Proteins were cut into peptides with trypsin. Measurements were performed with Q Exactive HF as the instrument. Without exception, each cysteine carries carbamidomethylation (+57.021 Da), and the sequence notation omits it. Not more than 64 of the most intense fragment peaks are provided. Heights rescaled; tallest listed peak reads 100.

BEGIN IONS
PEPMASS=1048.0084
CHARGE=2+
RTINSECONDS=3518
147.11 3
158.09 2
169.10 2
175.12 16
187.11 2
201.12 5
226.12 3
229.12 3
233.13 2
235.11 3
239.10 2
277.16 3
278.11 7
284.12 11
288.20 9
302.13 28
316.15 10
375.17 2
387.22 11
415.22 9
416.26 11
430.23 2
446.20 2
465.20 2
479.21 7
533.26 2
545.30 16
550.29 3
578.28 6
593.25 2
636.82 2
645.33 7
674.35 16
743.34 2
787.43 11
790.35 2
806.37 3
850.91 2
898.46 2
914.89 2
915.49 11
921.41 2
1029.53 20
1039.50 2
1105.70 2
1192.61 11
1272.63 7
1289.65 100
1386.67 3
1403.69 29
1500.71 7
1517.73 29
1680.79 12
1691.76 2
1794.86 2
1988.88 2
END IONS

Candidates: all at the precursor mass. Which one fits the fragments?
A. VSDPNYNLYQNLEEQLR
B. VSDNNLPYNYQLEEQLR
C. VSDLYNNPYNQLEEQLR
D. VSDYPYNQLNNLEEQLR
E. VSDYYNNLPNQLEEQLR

C = VSDLYNNPYNQLEEQLR. Count of matched b and y ions: 11 for A, 10 for B, 19 for C, 9 for D and 11 for E.

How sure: 99%
Peak identities:
| m/z | ion |
|---|---|
| 158.09 | y1-NH3 |
| 169.10 | b2-H2O |
| 175.12 | y1 |
| 187.11 | b2 |
| 201.12 | int(DL-CO) |
| 229.12 | int(DL) |
| 277.16 | int(LY) |
| 278.11 | int(YN) |
| 284.12 | b3-H2O |
| 288.20 | y2 |
| 302.13 | b3 |
| 316.15 | int(SDL) |
| 375.17 | int(NPY) |
| 387.22 | a4 |
| 415.22 | b4 |
| 416.26 | y3 |
| 479.21 | int(SDLY) |
| 545.30 | y4 |
| 550.29 | a5 |
| 578.28 | b5 |
| 636.82 | y10-NH3²⁺ |
| 645.33 | y10²⁺ |
| 674.35 | y5 |
| 787.43 | y6 |
| 806.37 | b7 |
| 898.46 | y7-NH3 |
| 915.49 | y7 |
| 1029.53 | y8 |
| 1039.50 | parent-NH3²⁺ |
| 1192.61 | y9 |
| 1272.63 | y10-NH3 |
| 1289.65 | y10 |
| 1386.67 | y11-NH3 |
| 1403.69 | y11 |
| 1500.71 | y12-NH3 |
| 1517.73 | y12 |
| 1680.79 | y13 |